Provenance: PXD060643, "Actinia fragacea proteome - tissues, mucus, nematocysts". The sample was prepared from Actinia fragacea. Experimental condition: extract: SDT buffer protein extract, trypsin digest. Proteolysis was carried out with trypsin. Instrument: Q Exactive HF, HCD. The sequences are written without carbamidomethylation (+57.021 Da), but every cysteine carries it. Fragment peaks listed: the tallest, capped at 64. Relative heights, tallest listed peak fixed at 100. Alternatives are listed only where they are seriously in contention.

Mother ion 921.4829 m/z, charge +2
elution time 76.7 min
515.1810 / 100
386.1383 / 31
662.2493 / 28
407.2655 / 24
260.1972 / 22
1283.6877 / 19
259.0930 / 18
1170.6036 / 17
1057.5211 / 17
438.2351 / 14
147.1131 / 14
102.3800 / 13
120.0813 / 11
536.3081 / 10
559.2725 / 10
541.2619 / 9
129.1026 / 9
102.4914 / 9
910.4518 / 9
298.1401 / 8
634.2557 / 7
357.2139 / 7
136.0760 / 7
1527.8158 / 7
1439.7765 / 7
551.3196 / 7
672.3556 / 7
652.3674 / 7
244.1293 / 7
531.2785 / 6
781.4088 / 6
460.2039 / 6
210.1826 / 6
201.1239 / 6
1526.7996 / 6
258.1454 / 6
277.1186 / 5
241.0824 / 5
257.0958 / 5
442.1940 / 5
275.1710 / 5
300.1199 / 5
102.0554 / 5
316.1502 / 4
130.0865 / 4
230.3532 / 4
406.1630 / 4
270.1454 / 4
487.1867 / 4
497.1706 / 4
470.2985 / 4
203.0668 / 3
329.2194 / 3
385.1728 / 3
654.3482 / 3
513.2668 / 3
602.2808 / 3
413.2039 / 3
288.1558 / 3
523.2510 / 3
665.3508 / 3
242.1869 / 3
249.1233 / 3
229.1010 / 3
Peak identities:
  102.0554 imm. E
  120.0813 imm. F
  129.1026 y1-H2O
  130.0865 y1-NH3
  136.0760 imm. Y
  147.1131 y1
  203.0668 b2
  244.1293 SGV internal
  258.1454 y2-NH3
  275.1710 y2
  288.1558 a3
  298.1401 b3-H2O
  316.1502 b3
  357.2139 ISGV internal
  385.1728 b4-H2O
  406.1630 FEE internal
  438.2351 y3
  442.1940 b5-H2O
  460.2039 b5
  531.2785 a6
  541.2619 b6-H2O
  551.3196 y4
  559.2725 b6
  652.3674 y5
  654.3482 b7-H2O
  672.3556 b7
  781.4088 y6
  910.4518 y7
  1057.5211 y8
  1170.6036 y9
  1283.6877 y10
  1439.7765 y12
  1526.7996 y13
  1527.8158 y13 isotope
Peptide call: N[Deamidated]SISGVILFEETLYQK 0.99
PTMs: deamidation on N1 | Calculated mass: 1840.9458 Da | Explained intensity: 44% | Observed mass: 1840.951 Da | Residues whose order the peaks leave open: N1-S2